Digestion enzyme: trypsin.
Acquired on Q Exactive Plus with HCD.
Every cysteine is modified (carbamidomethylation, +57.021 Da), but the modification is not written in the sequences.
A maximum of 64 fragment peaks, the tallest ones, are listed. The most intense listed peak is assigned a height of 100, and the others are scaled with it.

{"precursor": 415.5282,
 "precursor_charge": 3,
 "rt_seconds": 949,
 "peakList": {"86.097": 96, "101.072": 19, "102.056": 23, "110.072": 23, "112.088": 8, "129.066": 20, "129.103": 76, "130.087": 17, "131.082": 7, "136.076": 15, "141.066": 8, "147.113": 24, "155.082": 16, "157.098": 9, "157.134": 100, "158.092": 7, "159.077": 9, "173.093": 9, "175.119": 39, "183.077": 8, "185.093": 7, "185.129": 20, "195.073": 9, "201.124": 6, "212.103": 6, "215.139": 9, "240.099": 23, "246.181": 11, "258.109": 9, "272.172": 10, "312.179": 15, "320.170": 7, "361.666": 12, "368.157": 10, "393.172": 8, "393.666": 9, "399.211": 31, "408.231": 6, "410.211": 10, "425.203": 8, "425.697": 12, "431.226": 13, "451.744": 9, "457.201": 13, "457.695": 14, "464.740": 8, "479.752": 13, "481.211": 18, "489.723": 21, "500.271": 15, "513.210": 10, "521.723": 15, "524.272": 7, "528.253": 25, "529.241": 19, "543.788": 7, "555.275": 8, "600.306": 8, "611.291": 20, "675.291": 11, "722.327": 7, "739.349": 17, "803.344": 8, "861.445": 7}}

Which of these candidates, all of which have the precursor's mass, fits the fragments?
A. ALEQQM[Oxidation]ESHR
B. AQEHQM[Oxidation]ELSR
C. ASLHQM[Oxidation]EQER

The answer is A. Matched b and y ions stand at 7 for A, 1 for B and 2 for C.

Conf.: very strong
Peak annotations: 86.097 immonium L/I | 101.072 immonium Q | 102.056 immonium E | 110.072 immonium H | 112.088 immonium R-NH3 | 157.134 a2+ | 158.092 y1-NH3+ | 175.119 y1+ | 185.129 b2+ | 240.099 EQ-H2O internal | 258.109 EQ internal | 312.179 y2+ | 393.172 y6-H2O++ | 393.666 y6-NH3++ | 399.211 y3+ | 425.203 b4-NH3+ | 457.201 y7-H2O++ | 457.695 y7-NH3++ | 521.723 y8-H2O++ | 528.253 y4+ | 611.291 y5-CH4SO+ | 675.291 y5+ | 739.349 y6-CH4SO+ | 803.344 y6+